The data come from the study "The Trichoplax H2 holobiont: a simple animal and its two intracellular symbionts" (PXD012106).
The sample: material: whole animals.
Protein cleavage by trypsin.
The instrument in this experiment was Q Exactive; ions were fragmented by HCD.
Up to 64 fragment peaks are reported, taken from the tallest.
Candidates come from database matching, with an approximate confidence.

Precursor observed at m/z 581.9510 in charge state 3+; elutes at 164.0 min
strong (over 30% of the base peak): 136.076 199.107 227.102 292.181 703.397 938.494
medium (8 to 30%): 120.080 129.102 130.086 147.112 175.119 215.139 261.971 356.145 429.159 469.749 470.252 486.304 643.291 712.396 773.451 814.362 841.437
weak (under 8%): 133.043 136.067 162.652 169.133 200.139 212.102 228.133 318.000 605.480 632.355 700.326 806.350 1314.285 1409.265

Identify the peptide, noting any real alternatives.
1. LTC[+57.0215]GPNYPEEPPTIR - 99%

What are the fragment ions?
Y immonium (136.076); internal-PE (227.102); y5++ (292.181); y8+ (938.494); internal-PT (199.107); internal-PEE (356.145); y4+ (486.304); y1+ (175.119); y6+ (712.396); y7+ (841.437); y8++ M+1 (470.252); y8++ (469.749); b6+ (643.291); b2+ (215.139); b7+ (806.350); C(cam) immonium (133.043); internal-PN (212.102)

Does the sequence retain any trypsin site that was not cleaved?
It has none.

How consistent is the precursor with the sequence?
Computed m/z 581.9505, giving +0.8 ppm error.

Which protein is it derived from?
UBC core domain-containing protein (TRIADDRAFT_63282, B3RVT1, Trichoplax adhaerens), residues 66 to 80.